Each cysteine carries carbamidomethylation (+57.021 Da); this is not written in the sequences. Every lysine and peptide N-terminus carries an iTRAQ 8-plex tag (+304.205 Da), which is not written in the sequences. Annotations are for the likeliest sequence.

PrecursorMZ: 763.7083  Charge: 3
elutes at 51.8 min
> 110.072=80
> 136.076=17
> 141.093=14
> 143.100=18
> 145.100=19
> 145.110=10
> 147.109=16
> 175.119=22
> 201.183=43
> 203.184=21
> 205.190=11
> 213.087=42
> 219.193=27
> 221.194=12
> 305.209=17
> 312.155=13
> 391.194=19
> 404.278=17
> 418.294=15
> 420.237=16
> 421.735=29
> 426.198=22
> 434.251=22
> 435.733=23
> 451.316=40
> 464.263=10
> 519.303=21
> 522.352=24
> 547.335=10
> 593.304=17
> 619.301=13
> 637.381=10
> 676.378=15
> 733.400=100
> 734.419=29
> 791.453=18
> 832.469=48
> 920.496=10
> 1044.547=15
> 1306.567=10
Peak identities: y1 +R 175.119, y3 +SE 391.194, y5 +LD 619.301, y11 1306.567, b1 +E 434.251, b2 +L 547.335, b3 +E 676.378, b4 +G 733.400, b5++ +H 435.733, b8++ +ISD 593.304, imm(H) 110.072, whole tag 305.209
Candidates, best first:
- ELEGHISDLQEDLDSER (99%)
Elemental formula: C88[13C]7H153N26[15N]O38 | Monoisotopic mass: 2288.1075 Da | Mass error: -1.9 ppm | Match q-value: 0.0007 | Protein: Myosin-11 (MYH11, P35749) | Location: 1115-1131 | Species: Homo sapiens
Likely also present: VDVDVPDVNIEGPDAK, 3+, precursor 764.08. Ions: y1 451.316, b2 519.303, y2 522.352, y3 637.381, y5 791.453, b5 832.469, y6 920.496, b7 1044.547

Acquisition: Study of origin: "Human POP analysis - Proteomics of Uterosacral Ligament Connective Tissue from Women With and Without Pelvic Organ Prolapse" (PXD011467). Source species: Homo sapiens. The study looks for proteins that differ in uterosacral ligament connective tissue between women with pelvic organ prolapse and control women. Tissue from four prolapse patients and four controls was labelled with iTRAQ, and the labelled samples were pooled and analysed together; candidates were checked by western blot. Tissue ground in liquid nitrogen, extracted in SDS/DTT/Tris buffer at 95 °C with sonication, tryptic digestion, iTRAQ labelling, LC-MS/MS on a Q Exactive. Recorded for this sample: material: uterosacral ligament connective tissue. Digestion was done with trypsin. For these measurements the instrument was Q Exactive.